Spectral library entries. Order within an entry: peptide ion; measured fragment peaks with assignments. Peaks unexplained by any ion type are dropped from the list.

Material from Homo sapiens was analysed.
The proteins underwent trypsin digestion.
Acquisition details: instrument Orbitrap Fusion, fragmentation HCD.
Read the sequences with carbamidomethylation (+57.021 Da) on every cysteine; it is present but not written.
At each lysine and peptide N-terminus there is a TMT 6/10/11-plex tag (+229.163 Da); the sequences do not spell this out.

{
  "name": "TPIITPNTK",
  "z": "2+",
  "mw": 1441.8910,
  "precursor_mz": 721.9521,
  "mz_values": [230.169, 303.222, 331.216, 376.274, 477.322, 541.353, 654.436, 688.417, 755.485, 789.465, 902.549, 1112.685],
  "intensity_values": [100, 20, 37, 43, 7, 11, 9, 48, 9, 19, 10, 21],
  "ion": ["intact tag", "a(1)", "b(1)", "y(1)", "y(2)", "b(3)", "b(4)", "y(4)", "b(5)", "y(5)", "y(6)", "y(8)"]
}
Assignment confidence: 99%